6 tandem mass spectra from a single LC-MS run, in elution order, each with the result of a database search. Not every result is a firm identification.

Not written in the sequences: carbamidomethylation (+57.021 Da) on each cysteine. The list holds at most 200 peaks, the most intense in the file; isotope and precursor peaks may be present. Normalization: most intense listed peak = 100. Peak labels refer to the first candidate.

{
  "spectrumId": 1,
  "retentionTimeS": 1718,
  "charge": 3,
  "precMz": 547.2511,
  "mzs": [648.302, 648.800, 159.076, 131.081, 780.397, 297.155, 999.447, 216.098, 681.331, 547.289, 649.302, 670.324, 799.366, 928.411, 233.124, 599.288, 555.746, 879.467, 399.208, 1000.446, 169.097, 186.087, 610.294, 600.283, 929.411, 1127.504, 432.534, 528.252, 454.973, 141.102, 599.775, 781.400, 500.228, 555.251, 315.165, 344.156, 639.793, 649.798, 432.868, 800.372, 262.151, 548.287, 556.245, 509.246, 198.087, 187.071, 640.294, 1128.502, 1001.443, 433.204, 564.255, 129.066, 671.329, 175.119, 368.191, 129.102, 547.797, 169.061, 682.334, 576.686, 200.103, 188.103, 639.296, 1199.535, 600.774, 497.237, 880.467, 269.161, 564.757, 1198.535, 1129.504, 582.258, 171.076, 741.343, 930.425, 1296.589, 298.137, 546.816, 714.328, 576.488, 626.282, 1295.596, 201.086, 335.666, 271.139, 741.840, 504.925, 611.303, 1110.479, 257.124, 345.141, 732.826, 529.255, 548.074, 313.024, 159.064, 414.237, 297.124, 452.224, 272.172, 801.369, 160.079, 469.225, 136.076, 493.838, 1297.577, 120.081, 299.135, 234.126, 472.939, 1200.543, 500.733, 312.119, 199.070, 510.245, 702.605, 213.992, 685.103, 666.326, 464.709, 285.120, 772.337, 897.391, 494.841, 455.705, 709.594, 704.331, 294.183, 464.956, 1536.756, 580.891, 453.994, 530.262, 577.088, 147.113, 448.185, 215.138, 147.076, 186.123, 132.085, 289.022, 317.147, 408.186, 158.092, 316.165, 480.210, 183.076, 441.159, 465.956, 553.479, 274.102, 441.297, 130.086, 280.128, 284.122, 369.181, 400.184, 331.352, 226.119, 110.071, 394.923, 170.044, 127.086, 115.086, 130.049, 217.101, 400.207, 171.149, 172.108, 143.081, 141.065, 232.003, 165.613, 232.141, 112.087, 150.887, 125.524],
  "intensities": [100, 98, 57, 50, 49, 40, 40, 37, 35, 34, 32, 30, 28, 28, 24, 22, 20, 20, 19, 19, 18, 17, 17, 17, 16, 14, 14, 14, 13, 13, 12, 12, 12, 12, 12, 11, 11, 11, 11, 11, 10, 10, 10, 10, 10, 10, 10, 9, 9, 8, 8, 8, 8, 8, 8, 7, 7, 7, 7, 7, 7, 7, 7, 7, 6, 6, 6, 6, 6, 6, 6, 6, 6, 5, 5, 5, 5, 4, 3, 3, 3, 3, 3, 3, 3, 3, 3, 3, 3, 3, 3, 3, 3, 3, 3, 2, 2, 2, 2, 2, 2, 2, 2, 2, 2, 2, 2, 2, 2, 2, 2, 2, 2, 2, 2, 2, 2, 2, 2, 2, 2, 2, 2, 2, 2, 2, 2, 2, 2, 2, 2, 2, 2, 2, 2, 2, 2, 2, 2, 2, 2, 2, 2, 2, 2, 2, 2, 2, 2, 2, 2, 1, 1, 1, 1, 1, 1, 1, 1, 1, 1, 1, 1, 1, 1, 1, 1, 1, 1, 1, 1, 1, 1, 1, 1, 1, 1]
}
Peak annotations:
y1: 175.119
y2: 262.151
y3: 399.208
y4: 528.252
y5: 599.288
y6: 670.324
y6++: 335.666
y7: 799.366
y7++: 400.184
y8: 928.411
y8++: 464.709
y9: 999.447
y9++: 500.228
y10: 1127.504
y10++: 564.255
y11: 1198.535
y11++: 599.775
y12: 1295.596
y12++: 648.302
b2: 159.076
b3: 216.098
b4: 344.156
b15++: 732.826
y1-NH3: 158.092
y4-H2O: 510.245
y5-NH3: 582.258
y8-H2O++: 455.705
y10-NH3: 1110.479
y10-H2O++: 555.251
y10-NH3++: 555.746
y12-H2O++: 639.296
y12-NH3++: 639.793
b2-H2O: 141.065
b3-H2O: 198.087
a2: 131.081
a3: 188.103
int. AA-CO: 115.086
int. AG: 129.066
int. PA-CO: 141.102
int. AA: 143.081
int. PA: 169.097
int. AQ-CO: 172.108
int. AE-H2O: 183.076
int. GQ: 186.087
int. AQ: 200.103
int. AE: 201.086
int. QP: 226.119
int. AGQ: 257.124
int. AQA: 271.139
int. QPA: 297.155
int. PAQA: 368.191
int. PAQAE: 497.237
H immonium: 110.071
R-NH3 immonium: 112.087
a2 iso1: 132.085
b2 iso1: 160.079
b3 iso1: 217.101
y9++ iso1: 500.733
y4 iso1: 529.255
y4 iso2: 530.262
y10-NH3++ iso1: 556.245
y10++ iso1: 564.757
y12-NH3++ iso1: 640.294
y12++ iso1: 648.800
y12++ iso2: 649.302
y12++ iso3: 649.798
y6 iso1: 671.329
y7 iso1: 800.372
y7 iso2: 801.369
y8 iso1: 929.411
y9 iso1: 1000.446
y9 iso2: 1001.443
y10 iso1: 1128.502
y10 iso2: 1129.504
y11 iso1: 1199.535
y11 iso2: 1200.543
y12 iso1: 1296.589
Suggested sequence: SAGQPAQAEEAAEHSR isolated at M+1, medium; SAGQ(+0.98)PAQAEEAAEHSR, very low
From protein: Tigger transposable element-derived protein 5 (TIGD5, Q53EQ6) | Taxon: Homo sapiens

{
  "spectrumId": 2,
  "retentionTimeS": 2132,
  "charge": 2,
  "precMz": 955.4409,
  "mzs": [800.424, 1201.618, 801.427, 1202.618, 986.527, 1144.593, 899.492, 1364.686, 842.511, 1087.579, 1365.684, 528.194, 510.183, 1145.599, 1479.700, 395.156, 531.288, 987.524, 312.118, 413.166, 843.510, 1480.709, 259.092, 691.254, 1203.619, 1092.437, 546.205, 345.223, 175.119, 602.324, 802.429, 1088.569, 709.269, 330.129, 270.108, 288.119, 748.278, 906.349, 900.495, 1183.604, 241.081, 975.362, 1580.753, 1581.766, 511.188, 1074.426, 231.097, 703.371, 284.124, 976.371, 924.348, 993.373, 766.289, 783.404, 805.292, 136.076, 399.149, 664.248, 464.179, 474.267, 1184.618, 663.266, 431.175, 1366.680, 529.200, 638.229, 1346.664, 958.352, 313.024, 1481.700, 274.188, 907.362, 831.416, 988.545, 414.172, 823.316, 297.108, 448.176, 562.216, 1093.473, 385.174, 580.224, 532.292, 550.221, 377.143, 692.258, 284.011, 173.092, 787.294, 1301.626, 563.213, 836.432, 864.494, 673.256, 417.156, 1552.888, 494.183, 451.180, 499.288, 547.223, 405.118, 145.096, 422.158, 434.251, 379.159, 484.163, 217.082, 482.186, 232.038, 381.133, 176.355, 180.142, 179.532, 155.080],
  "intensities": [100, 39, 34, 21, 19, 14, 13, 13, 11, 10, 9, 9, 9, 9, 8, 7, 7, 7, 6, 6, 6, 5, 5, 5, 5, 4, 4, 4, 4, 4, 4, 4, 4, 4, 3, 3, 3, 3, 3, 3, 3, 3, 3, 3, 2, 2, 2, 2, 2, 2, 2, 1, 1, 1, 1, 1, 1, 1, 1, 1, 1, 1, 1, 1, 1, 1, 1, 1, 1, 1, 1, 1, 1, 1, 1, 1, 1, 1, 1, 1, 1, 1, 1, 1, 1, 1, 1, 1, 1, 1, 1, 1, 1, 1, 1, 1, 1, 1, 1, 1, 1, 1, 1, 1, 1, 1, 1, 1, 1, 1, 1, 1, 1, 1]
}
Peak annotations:
y1: 175.119
y2: 274.188
y3: 345.223
y4: 474.267
y5: 531.288
y6: 602.324
y7: 703.371
y8: 800.424
y9: 899.492
y10: 986.527
y11: 1087.579
y12: 1144.593
y13: 1201.618
y14: 1364.686
y15: 1479.700
y16: 1580.753
b2: 259.092
b3: 330.129
b4: 431.175
b5: 546.205
b6: 709.269
b7: 766.289
b8: 823.316
b9: 924.348
y8-NH3: 783.404
y13-H2O: 1183.604
y14-H2O: 1346.664
b2-H2O: 241.081
b3-H2O: 312.118
b4-H2O: 413.166
b5-H2O: 528.194
b6-H2O: 691.254
b7-H2O: 748.278
b8-H2O: 805.292
b9-H2O: 906.349
b10-H2O: 993.373
b11-H2O: 1092.437
a2: 231.097
int. AT-CO: 145.096
int. AT-H2O: 155.080
int. AT: 173.092
int. TD: 217.082
int. ATD-H2O: 270.108
int. ATD: 288.119
int. YGGT: 379.159
int. ATDY: 451.180
Y immonium: 136.076
b4-H2O iso1: 414.172
b5-H2O iso1: 529.200
y5 iso1: 532.292
b6-H2O iso1: 692.258
y8 iso1: 801.427
y8 iso2: 802.429
y9 iso1: 900.495
y10 iso1: 987.524
y12 iso1: 1145.599
y13-H2O iso1: 1184.618
y13 iso1: 1202.618
y13 iso2: 1203.619
y14 iso1: 1365.684
y14 iso2: 1366.680
y15 iso1: 1480.709
y16 iso1: 1581.766
Suggested sequence: EEATDYGGTSVPTAGEAVR, high
Error: -1.5 ppm | Intensity explained: 84% | Cleavages seen: 17 of 18 | From protein: Tigger transposable element-derived protein 5 (TIGD5, Q53EQ6) | Taxon: Homo sapiens | Residues the ladder does not order: none

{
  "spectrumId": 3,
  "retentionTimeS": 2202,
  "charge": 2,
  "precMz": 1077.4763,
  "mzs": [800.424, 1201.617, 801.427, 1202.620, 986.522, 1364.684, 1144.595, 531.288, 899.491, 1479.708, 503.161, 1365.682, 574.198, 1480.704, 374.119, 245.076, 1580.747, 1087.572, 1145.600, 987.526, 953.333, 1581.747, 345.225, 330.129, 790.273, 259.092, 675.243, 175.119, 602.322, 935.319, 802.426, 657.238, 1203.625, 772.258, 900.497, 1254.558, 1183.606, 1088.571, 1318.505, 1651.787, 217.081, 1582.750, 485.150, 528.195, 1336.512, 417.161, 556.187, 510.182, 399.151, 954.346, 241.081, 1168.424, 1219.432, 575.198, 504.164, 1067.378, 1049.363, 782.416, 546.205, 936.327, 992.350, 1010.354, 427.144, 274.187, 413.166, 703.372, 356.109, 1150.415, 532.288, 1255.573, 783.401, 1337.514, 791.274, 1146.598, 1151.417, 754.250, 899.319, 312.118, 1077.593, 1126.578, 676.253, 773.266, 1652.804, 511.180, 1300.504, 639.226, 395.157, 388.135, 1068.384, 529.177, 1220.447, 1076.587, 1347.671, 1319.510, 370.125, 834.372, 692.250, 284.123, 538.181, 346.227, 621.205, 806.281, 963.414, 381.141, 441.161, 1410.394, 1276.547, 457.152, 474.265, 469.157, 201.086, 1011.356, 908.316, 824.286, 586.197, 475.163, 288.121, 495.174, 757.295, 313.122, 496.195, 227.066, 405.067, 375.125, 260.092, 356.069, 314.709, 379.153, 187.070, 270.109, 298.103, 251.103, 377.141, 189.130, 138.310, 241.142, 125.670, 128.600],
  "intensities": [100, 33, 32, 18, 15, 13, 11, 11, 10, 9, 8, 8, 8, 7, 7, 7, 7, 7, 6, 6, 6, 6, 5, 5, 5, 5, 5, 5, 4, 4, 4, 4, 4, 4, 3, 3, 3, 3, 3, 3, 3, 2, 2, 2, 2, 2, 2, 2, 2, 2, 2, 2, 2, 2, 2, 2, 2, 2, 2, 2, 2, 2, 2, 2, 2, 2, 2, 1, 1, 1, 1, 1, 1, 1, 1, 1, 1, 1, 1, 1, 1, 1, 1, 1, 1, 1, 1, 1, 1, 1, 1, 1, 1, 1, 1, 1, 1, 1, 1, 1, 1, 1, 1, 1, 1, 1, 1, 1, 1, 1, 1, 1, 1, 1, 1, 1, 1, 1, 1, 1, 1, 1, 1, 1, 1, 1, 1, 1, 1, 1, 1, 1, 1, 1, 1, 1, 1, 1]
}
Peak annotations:
y1: 175.119
y2: 274.187
y3: 345.225
y4: 474.265
y5: 531.288
y6: 602.322
y7: 703.372
y8: 800.424
y9: 899.491
y10: 986.522
y11: 1087.572
y12: 1144.595
y13: 1201.617
y14: 1364.684
y15: 1479.708
y16: 1580.747
y17: 1651.787
b2: 245.076
b3: 374.119
b4: 503.161
b5: 574.198
b6: 675.243
b7: 790.273
b8: 953.333
b9: 1010.354
b10: 1067.378
b11: 1168.424
y8-H2O: 782.416
y8-NH3: 783.401
y12-H2O: 1126.578
y13-H2O: 1183.606
b2-H2O: 227.066
b3-H2O: 356.109
b4-H2O: 485.150
b5-H2O: 556.187
b6-H2O: 657.238
b7-H2O: 772.258
b8-H2O: 935.319
b9-H2O: 992.350
b10-H2O: 1049.363
b11-H2O: 1150.415
b13-H2O: 1336.512
a2: 217.081
a4: 475.163
a5: 546.205
int. GE: 187.070
int. EA: 201.086
int. EE-H2O: 241.081
int. EE: 259.092
int. EEA-H2O: 312.118
int. EEA: 330.129
int. EEE-H2O: 370.125
int. EEE: 388.135
int. EATD: 417.161
int. EE iso1: 260.092
y3 iso1: 346.227
b3 iso1: 375.125
b4 iso1: 504.164
y5 iso1: 532.288
b5 iso1: 575.198
b7-H2O iso1: 773.266
b7 iso1: 791.274
y8 iso1: 801.427
y8 iso2: 802.426
y9 iso1: 900.497
b8-H2O iso1: 936.327
y10 iso1: 987.526
b9 iso1: 1011.356
b10 iso1: 1068.384
y11 iso1: 1088.571
y12 iso1: 1145.600
y12 iso2: 1146.598
b11-H2O iso1: 1151.417
y13 iso1: 1202.620
y13 iso2: 1203.625
b13-H2O iso1: 1337.514
y14 iso1: 1365.682
y15 iso1: 1480.704
y16 iso1: 1581.747
y16 iso2: 1582.750
y17 iso1: 1652.804
Suggested sequence: DEEEATDYGGTSVPTAGEAVR, high
Error: -0.7 ppm | Intensity explained: 90% | Cleavages seen: 19 of 20 | From protein: Tigger transposable element-derived protein 5 (TIGD5, Q53EQ6) | Taxon: Homo sapiens | Residues the ladder does not order: D1-E2

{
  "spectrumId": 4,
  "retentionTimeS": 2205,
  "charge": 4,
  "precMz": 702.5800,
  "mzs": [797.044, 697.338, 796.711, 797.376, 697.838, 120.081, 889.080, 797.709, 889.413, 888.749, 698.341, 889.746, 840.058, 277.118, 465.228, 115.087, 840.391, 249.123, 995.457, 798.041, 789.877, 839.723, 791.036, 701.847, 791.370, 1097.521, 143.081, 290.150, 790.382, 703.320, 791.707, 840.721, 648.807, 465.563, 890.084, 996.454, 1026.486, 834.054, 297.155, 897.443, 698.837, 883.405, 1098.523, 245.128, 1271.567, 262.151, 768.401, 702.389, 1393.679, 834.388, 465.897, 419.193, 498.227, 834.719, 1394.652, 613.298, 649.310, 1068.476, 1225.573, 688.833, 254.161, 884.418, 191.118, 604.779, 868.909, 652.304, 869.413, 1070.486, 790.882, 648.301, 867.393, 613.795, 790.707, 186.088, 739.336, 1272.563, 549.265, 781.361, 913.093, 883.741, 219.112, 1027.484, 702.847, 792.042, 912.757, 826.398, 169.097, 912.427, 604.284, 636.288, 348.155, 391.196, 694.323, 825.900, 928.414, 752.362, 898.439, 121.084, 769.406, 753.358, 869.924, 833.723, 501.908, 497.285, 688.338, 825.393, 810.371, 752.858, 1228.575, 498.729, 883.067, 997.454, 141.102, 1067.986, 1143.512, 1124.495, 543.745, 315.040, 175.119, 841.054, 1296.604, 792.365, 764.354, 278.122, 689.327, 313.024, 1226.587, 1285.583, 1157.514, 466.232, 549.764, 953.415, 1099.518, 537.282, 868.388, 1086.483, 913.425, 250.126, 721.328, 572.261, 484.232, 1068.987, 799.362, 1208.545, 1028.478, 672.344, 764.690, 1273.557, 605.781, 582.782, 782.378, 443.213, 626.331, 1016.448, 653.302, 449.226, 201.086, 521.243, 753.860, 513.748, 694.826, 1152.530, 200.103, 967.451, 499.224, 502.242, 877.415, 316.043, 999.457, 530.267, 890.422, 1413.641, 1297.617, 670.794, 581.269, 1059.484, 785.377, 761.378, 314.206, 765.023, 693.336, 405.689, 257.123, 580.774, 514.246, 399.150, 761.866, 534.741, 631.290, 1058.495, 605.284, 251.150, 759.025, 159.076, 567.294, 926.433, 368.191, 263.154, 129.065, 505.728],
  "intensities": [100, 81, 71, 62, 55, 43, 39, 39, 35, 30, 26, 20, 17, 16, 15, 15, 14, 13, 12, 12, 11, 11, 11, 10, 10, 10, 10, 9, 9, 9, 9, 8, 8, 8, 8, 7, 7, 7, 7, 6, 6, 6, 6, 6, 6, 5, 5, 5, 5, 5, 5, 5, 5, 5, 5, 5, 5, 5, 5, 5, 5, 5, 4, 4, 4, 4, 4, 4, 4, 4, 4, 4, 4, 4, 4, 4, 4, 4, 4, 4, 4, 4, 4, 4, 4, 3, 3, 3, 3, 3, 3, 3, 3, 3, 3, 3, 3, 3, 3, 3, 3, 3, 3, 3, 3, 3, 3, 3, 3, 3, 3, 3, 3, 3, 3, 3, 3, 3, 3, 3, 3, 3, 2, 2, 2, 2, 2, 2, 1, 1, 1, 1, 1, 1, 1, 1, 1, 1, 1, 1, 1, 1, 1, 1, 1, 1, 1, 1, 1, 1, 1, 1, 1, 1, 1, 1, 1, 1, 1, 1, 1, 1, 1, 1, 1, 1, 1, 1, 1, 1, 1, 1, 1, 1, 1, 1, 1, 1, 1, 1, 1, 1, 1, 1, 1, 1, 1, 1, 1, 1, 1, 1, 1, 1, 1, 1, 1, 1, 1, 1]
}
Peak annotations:
y13: 1394.652
y14++: 761.866
y16++: 825.900
y21++: 1068.476
b2: 143.081
b3: 290.150
b4: 419.193
b6: 672.344
b10: 1070.486
b11: 1157.514
b12: 1228.575
b13: 1285.583
b14: 1413.641
y9-NH3++: 505.728
y11-H2O: 1208.545
y11-H2O++: 604.779
y13-H2O++: 688.833
y15-H2O++: 781.361
y21-H2O++: 1059.484
b5-H2O: 498.227
b7-NH3: 752.362
a2: 115.087
a3: 262.151
a4: 391.196
int. AGQ: 257.123
int. QPA: 297.155
int. AFE: 348.155
int. PAQA: 368.191
int. PGED: 399.150
int. PRPGED: 652.304
F immonium: 120.081
F immonium iso1: 121.084
a3 iso1: 263.154
y11-H2O++ iso1: 605.284
y11-H2O++ iso2: 605.781
int. PRPGED iso1: 653.302
y16++ iso1: 826.398
y21++ iso1: 1068.987
Suggested sequence: AAFEPRPGEDSAGQPAQAEEAAEHSRV, fairly high
Error: +0.1 ppm | Intensity explained: 13% | Cleavages seen: 9 of 26 | From protein: Tigger transposable element-derived protein 5 (TIGD5, Q53EQ6) | Taxon: Homo sapiens | Residues the ladder does not order: P5-R6, P7-D10, P15-V27

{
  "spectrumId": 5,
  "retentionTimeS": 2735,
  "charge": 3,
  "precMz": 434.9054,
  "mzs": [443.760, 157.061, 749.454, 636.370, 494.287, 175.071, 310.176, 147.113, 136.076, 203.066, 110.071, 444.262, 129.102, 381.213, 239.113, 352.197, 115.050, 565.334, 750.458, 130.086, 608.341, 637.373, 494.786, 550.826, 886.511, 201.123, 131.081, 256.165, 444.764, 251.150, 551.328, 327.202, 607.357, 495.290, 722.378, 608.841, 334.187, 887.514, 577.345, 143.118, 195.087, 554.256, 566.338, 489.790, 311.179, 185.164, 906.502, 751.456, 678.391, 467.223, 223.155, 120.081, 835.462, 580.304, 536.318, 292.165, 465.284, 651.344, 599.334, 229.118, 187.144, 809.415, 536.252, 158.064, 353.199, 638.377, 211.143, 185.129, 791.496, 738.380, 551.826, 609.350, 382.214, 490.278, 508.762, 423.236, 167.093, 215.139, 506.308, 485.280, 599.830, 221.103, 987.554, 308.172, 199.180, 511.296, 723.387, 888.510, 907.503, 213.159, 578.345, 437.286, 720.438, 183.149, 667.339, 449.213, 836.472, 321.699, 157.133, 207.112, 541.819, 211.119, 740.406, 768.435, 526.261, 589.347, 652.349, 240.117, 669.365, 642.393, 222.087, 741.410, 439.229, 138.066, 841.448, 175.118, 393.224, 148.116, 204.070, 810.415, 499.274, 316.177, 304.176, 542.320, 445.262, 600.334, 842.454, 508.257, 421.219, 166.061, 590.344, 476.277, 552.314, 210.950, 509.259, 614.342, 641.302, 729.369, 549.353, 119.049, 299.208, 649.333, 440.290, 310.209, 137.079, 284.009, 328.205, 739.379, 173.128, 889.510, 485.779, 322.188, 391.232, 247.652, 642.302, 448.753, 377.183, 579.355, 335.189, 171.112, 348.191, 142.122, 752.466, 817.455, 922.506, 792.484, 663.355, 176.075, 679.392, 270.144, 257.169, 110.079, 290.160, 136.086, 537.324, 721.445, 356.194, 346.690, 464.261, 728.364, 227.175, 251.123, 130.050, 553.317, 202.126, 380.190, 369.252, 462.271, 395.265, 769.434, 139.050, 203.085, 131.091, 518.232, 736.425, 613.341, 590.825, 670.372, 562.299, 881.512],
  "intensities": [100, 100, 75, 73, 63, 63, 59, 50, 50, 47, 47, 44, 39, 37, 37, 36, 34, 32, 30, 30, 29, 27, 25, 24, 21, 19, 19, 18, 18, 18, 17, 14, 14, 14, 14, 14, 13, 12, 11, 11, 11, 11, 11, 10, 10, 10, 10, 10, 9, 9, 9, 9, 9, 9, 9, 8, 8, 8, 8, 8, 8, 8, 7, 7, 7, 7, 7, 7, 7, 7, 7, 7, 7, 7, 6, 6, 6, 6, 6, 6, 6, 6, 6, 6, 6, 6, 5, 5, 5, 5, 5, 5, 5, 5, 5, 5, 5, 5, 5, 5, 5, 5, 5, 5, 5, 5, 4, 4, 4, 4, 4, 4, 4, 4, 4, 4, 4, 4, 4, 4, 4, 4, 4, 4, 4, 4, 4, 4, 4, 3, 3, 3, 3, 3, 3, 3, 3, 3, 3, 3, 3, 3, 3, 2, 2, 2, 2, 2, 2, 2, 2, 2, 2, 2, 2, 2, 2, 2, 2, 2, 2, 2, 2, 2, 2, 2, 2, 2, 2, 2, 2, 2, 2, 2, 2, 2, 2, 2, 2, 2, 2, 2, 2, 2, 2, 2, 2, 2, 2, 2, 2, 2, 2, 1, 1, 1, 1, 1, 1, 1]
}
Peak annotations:
y1: 147.113
y2: 310.176
y3: 381.213
y4++: 247.652
y5: 565.334
y6: 636.370
y7: 749.454
y8: 886.511
y8++: 443.760
y9: 987.554
y9++: 494.287
y10++: 550.826
y11++: 608.341
b2: 203.066
b5: 554.256
b6: 667.339
b7: 738.380
b8: 809.415
b9: 922.506
y1-H2O: 129.102
y1-NH3: 130.086
y2-H2O: 292.165
y9-H2O++: 485.280
y10-H2O++: 541.819
y11-H2O++: 599.334
b6-H2O: 649.333
a2: 175.071
a5: 526.261
int. LA-CO: 157.133
int. LA: 185.129
int. LT-CO: 187.144
int. DL-CO: 201.123
int. TH-CO: 211.119
int. LT: 215.139
int. TH-H2O: 221.103
int. HL-CO: 223.155
int. DL: 229.118
int. TH: 239.113
int. HL: 251.150
int. LAA: 256.165
int. HLA: 322.188
int. AALA: 327.202
int. LTH-H2O: 334.187
int. LAY: 348.191
int. LTH: 352.197
int. LAAL: 369.252
int. HLAA: 393.224
int. THLA: 423.236
int. LTHL: 465.284
int. DLTH: 467.223
H immonium: 110.071
Y immonium: 136.076
y1-NH3 iso1: 131.091
Y immonium iso1: 137.079
y1 iso1: 148.116
a2 iso1: 176.075
int. DL-CO iso1: 202.126
b2 iso1: 204.070
int. TH iso1: 240.117
int. LAA iso1: 257.169
y2 iso1: 311.179
int. AALA iso1: 328.205
int. LTH-H2O iso1: 335.189
int. LTH iso1: 353.199
y3 iso1: 382.214
y8++ iso1: 444.262
y8++ iso2: 444.764
y8++ iso3: 445.262
y9-H2O++ iso1: 485.779
y9++ iso1: 494.786
y9++ iso2: 495.290
y10-H2O++ iso1: 542.320
y10++ iso1: 551.328
y10++ iso2: 551.826
y5 iso1: 566.338
y11-H2O++ iso1: 599.830
y11-H2O++ iso2: 600.334
y11++ iso1: 608.841
y6 iso1: 637.373
y6 iso2: 638.377
b7 iso1: 739.379
y7 iso1: 750.458
y7 iso2: 751.456
b8 iso1: 810.415
y8 iso1: 887.514
y8 iso2: 888.510
y8 iso3: 889.510
Suggested sequence: SDLTHLAALAYK, high
Error: -2.7 ppm | Intensity explained: 70% | Cleavages seen: 11 of 11 | From protein: Tigger transposable element-derived protein 5 (TIGD5, Q53EQ6) | Taxon: Homo sapiens | Residues the ladder does not order: none

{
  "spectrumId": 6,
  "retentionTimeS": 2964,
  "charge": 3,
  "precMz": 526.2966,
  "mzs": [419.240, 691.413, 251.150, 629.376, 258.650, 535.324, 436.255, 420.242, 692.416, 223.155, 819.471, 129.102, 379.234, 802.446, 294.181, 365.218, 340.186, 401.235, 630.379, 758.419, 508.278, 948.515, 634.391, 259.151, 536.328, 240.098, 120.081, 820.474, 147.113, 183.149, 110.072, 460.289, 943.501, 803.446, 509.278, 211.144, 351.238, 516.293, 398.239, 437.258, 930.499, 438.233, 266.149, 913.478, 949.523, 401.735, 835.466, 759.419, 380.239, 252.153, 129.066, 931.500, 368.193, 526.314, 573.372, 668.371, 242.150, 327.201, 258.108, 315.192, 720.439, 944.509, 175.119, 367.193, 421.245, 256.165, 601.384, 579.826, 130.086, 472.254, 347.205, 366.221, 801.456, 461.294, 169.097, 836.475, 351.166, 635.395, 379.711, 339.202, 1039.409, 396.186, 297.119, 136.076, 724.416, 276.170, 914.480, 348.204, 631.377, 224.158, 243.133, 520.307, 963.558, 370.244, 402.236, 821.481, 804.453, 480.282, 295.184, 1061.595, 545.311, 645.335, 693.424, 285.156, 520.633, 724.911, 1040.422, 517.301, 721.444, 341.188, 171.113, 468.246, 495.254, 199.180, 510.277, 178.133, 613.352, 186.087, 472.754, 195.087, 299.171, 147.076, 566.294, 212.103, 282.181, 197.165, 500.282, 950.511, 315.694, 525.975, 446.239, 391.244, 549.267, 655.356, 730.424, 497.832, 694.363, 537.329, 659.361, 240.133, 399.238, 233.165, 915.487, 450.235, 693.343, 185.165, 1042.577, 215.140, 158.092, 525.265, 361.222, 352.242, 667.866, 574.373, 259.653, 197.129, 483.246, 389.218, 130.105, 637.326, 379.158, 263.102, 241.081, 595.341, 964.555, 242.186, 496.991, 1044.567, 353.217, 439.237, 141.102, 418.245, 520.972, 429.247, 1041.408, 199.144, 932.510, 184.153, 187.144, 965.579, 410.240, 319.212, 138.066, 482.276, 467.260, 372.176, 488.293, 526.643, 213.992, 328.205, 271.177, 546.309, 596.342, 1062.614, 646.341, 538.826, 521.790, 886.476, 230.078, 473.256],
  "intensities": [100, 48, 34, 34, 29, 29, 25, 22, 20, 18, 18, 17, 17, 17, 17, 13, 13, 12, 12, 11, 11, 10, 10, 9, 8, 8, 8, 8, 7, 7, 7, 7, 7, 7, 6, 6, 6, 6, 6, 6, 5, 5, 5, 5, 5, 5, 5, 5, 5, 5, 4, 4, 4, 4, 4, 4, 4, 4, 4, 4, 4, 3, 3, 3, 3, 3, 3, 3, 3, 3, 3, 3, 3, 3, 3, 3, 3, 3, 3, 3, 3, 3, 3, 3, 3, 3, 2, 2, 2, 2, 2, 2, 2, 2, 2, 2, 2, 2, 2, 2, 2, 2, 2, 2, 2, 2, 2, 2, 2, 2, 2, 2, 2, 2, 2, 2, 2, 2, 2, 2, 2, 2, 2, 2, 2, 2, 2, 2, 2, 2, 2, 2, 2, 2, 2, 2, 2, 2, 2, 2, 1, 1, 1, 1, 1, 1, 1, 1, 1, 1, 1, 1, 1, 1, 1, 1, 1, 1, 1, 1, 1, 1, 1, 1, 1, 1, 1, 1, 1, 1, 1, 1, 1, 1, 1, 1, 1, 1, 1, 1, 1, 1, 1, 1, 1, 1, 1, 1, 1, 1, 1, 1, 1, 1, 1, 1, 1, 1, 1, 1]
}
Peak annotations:
y1: 147.113
y2: 294.181
y3: 365.218
y4: 436.255
y5: 535.324
y6: 634.391
y7: 691.413
y8: 819.471
y8++: 410.240
y9: 948.515
y10: 1061.595
y11++: 579.826
b2: 251.150
b4: 419.240
b5: 516.293
b5++: 258.650
b6: 629.376
b6++: 315.192
b7: 758.419
b7++: 379.711
b8: 886.476
b9: 943.501
b9++: 472.254
b10++: 521.790
y1-H2O: 129.102
y1-NH3: 130.086
y2-H2O: 276.170
y3-H2O: 347.205
y4-H2O: 418.245
y8-NH3: 802.446
y9-H2O: 930.499
y10-NH3: 1044.567
y13-NH3++: 655.356
a2: 223.155
a4: 391.244
a6: 601.384
a7: 730.424
int. PA-CO: 141.102
int. QG-CO: 158.092
int. PA: 169.097
int. VA: 171.113
int. IP-CO: 183.149
int. QG: 186.087
int. VV: 199.144
int. IP: 211.144
int. LE-CO: 215.140
int. EQ-H2O: 240.098
int. VAA: 242.150
int. LE: 243.133
int. GVV: 256.165
int. EQ: 258.108
int. PAP: 266.149
int. IPA: 282.181
int. QGV: 285.156
int. GVVA: 327.201
int. PLE: 340.186
int. IPAP: 379.234
int. VAAF: 389.218
int. PLEQ: 468.246
int. PAPLE: 508.278
int. PLEQG: 525.265
H immonium: 110.072
F immonium: 120.081
y1-H2O iso1: 130.105
int. IP-CO iso1: 184.153
a2 iso1: 224.158
b2 iso1: 252.153
b5++ iso1: 259.151
b5++ iso2: 259.653
y2 iso1: 295.184
b6++ iso1: 315.694
int. GVVA iso1: 328.205
int. PLE iso1: 341.188
y3 iso1: 366.221
int. IPAP iso1: 380.239
b4 iso1: 420.242
b4 iso2: 421.245
y4 iso1: 437.258
b9++ iso1: 472.754
b9++ iso2: 473.256
int. PAPLE iso1: 509.278
int. PAPLE iso2: 510.277
b5 iso1: 517.301
y5 iso1: 536.328
y5 iso2: 537.329
b6 iso1: 630.379
b6 iso2: 631.377
y6 iso1: 635.395
y7 iso1: 692.416
y7 iso2: 693.424
b7 iso1: 759.419
y8-NH3 iso1: 803.446
y8-NH3 iso2: 804.453
y8 iso1: 820.474
y8 iso2: 821.481
y9-H2O iso1: 931.500
y9-H2O iso2: 932.510
b9 iso1: 944.509
y9 iso1: 949.523
Suggested sequence: HIPAPLEQGVVAAFK, high
Error: -5.9 ppm | Intensity explained: 79% | Cleavages seen: 12 of 14 | From protein: Tigger transposable element-derived protein 5 (TIGD5, Q53EQ6) | Taxon: Homo sapiens | Residues the ladder does not order: H1-I2, P3-A4

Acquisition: The material is from Homo sapiens. The data were collected using HCD fragmentation.